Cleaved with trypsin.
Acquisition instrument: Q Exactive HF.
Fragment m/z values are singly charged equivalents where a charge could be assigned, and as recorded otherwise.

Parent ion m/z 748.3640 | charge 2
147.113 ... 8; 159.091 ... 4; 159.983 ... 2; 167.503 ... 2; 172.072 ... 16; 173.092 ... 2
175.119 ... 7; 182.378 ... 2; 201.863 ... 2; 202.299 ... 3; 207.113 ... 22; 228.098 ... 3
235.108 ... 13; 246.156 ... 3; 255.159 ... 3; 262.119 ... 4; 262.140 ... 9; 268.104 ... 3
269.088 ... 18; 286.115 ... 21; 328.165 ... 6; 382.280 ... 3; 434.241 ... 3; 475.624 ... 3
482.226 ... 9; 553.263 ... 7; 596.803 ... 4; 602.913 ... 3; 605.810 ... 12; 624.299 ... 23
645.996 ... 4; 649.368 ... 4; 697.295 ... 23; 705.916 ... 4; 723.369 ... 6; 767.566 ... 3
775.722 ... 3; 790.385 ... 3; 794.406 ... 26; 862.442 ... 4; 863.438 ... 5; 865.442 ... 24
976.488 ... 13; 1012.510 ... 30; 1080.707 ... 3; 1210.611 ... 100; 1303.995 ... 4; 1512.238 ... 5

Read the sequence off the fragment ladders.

In neutral form, the 2+ precursor at m/z 748.3640 has a mass of 1494.713 Da.

The y series is read from the C-terminus and starts from water plus a proton (19.018):
y1 147.113: +128.095 = K
y2 262.140: +115.027 = D
y4 482.226: +220.086 = a mass that would fit G + Y
y5 553.263: +71.037 = A
y6 624.299: +71.036 = A
y7 723.369: +99.070 = V
y8 794.406: +71.037 = A
y9 865.442: +71.036 = A
y10 1012.510: +147.068 = F
y12 1210.611: +198.101 = a mass that would fit P + T
Going from the last y ion to the whole peptide (MH+): 285.11 = a gap that this step does not resolve

b series (read from the N-terminus; start 1.007, a proton):
b2 172.072: +171.065 = a mass that would fit G + N
b3 286.115: +114.043 = N

Combined: [gap 171.065]N[gap 198.101]FAAVAA[gap 220.086]DK. These steps give only the mass of each gap.

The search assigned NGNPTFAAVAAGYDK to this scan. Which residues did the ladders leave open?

- NG: calculated 171.064, observed 171.065
- PT: calculated 198.100, observed 198.101
- GY: calculated 220.085, observed 220.086
Peptide mass: 1494.710 Da (calculated).

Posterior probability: 99%
Matched peaks: y12 (1210.61), y10 (1012.51), y8 (794.41), y9 (865.44), y6 (624.30), b3 (286.12), b3-NH3 (269.09), b2 (172.07), y12++ (605.81), y4 (482.23), y2 (262.14), y1 (147.11), y5 (553.26), y7 (723.37), y12-H2O++ (596.80), b3-H2O (268.10)